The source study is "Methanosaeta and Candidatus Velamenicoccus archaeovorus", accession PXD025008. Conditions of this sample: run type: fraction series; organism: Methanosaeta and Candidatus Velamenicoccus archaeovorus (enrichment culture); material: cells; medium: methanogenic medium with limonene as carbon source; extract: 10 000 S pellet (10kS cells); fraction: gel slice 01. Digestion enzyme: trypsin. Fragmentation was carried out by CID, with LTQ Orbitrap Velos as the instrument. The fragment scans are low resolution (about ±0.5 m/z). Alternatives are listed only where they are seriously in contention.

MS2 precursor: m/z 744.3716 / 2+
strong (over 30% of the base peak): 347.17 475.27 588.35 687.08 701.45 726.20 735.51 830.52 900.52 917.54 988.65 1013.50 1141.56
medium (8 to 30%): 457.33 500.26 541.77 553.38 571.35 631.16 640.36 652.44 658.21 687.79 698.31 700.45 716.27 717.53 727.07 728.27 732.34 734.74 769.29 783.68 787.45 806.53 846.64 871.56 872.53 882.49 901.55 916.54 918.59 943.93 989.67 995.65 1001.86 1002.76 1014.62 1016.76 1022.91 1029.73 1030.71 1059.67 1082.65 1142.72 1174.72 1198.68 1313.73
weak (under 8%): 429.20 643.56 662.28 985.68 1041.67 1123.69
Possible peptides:
1) ALEDAASEILQGDR | almost certain, 99%
Modifications: none | Molecular formula: C61H102N18O25 | Monoisotopic mass: 1486.7264 Da | Matched intensity: 66% | Backbone bonds with an ion: 12 of 13 | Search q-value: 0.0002 | Precursor neutral mass: 1486.729 Da | Residues whose order the peaks leave open: A1-L2
Identified fragments:
347.17  y3
475.27  y4
588.35  y5
701.45  y6
830.52  y7
917.54  y8
988.65  y9
1059.67  y10
1174.72  y11
652.44  y12^2
429.20  b4
500.26  b5
571.35  b6
658.21  b7
787.45  b8
900.52  b9
1013.50  b10
1141.56  b11
1198.68  b12
1313.73  b13
1041.67  y10-H2O
643.56  y12-H2O^2
553.38  b6-H2O
640.36  b7-H2O
769.29  b8-H2O
882.49  b9-H2O
995.65  b10-H2O
1123.69  b11-H2O
872.53  a9
985.68  a10
735.51  precursor-H2O^2
901.55  b9 iso1
918.59  y8 iso1
989.67  y9 iso1
1014.62  b10 iso1
1142.72  b11 iso1